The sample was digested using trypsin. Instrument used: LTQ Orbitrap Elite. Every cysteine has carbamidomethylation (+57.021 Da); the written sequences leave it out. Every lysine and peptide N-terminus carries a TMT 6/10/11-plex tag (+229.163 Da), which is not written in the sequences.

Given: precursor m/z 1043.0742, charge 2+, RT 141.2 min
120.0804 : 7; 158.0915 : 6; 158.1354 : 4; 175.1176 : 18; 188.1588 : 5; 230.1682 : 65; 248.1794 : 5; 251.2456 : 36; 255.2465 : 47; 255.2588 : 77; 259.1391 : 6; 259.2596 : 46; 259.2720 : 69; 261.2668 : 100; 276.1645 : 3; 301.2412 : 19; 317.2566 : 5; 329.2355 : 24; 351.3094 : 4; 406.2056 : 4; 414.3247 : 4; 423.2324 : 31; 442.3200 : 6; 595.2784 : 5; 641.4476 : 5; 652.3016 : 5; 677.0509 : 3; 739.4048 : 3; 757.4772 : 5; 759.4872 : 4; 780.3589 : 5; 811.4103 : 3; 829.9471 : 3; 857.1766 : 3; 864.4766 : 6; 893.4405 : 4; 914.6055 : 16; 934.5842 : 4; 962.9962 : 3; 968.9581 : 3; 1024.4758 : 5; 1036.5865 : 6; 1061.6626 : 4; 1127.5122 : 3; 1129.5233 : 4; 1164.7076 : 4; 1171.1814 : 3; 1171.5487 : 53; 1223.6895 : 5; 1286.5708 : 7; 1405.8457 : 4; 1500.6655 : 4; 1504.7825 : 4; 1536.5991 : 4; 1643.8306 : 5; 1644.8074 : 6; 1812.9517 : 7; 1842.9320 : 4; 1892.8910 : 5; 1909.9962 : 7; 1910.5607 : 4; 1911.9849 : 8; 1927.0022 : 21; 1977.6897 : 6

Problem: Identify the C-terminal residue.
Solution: Arginine, written R.

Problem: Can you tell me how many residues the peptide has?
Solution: 14 amino acid residues.

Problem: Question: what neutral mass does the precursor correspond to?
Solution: The m/z less the proton mass (1.00728), all multiplied by 2, is 2084.134 Da.

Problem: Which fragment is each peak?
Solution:
ion	m/z
y1 +R	175.1176
y2 +T	276.1645
y3 +F	423.2324
y5 +GD	595.2784
y6 +G	652.3016
y7 +Q	780.3589
y8 +I	893.4405
y9 +M	1024.4758
y10 +F	1171.5487
y11 +D	1286.5708
y12 +K	1643.8306
b1 +V	329.2355
b2 +I	442.3200
b4 +KD	914.6055
b5 +F	1061.6626
y1-17	158.0915
y2-17	259.1391
y3-17	406.2056
a1	301.2412
a2	414.3247
immonium F	120.0804
whole tag	230.1682

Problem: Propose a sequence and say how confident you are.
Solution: VIKDFMIQGGDFTR, confident, 99%

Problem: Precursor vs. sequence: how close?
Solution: The computed m/z is 1043.0820; the error is therefore -7.5 ppm.

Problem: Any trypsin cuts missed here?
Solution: n = 1; after K3.

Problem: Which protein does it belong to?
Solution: Peptidyl-prolyl cis-trans isomerase (MGAL_10B022338, A0A8B6C6Z2), residues 84 to 97.

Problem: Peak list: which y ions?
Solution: y1, y2, y3, y5, y6, y7, y8, y9, y10, y11 and y12.